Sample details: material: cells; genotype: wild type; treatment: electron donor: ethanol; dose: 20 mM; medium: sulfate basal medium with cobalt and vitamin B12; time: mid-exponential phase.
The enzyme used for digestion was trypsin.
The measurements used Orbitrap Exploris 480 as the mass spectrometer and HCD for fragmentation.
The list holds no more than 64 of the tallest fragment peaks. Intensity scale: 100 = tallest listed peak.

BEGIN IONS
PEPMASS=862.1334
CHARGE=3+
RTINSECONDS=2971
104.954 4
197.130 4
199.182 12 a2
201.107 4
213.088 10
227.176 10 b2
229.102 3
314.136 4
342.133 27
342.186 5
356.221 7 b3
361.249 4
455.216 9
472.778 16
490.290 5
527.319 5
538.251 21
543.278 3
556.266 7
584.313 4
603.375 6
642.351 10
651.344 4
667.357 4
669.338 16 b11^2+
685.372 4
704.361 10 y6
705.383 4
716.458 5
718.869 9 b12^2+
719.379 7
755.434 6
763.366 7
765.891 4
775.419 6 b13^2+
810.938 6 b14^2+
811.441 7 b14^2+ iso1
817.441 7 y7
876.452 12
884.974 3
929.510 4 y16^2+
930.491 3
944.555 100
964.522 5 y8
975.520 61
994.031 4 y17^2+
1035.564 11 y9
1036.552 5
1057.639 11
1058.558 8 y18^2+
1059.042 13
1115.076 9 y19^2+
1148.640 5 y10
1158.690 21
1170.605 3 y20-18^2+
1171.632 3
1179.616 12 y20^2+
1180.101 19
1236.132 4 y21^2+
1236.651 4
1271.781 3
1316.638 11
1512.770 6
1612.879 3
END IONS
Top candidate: ILEIEETTRHDVIAFLTAVEER (confidence 0.99)
Mods: none | Chemical formula: C114H186N30O38 | Precursor error: +9.3 ppm | Matched intensity: 24% | Bonds covered: 12 of 21 | Source protein: Adenylosuccinate lyase (C3Y92_19930, A0A4P6HRR1) | Neutral mass: 2583.378 Da